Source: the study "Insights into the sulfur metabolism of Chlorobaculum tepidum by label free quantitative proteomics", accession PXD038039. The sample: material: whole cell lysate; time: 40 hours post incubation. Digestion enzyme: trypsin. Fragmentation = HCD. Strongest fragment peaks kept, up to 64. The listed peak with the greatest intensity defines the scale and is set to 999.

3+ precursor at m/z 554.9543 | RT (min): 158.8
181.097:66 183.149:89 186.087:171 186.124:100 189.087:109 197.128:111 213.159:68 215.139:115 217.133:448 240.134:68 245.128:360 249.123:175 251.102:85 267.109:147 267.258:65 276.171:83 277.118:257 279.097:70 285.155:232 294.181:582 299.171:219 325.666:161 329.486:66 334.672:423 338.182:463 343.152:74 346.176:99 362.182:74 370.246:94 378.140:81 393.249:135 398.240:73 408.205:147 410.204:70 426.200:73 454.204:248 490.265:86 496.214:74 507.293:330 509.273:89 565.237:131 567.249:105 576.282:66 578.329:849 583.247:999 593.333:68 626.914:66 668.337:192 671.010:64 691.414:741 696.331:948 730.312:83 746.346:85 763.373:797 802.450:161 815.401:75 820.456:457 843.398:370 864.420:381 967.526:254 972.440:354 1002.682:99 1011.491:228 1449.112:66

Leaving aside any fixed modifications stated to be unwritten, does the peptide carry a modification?
No reportable modification.

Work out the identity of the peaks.
- 583.247: b5
- 696.331: b6
- 578.329: y5
- 691.414: y6
- 294.181: y2
- 820.456: y7
- 843.398: b7
- 972.440: b8
- 507.293: y4
- 277.118: internal FE
- 967.526: y8
- 454.204: b4
- 285.155: internal ANV
- 299.171: internal LAN
- 668.337: a6
- 249.123: internal FE-CO
- 186.087: internal AN
- 802.450: y7-H2O
- 267.109: internal HE
- 393.249: y3
- 565.237: b5-H2O
- 197.128: y3^2+
- 189.087: b2
- 490.265: y4-NH3
- 276.171: y2-H2O
- 815.401: a7
- 496.214: internal TQHE
- 398.240: internal LANV

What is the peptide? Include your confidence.
  STQHEIFELANVFK (0.99)

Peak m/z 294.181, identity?
m/z 294.181 is due to y2, that is, the last 2 residues (FK), charge 1+.

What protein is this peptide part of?
Acetolactate synthase small subunit (ilvN, Q8KER6), residues 96 to 109.

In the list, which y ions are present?
y2, y3, y4, y5, y6, y7 and y8.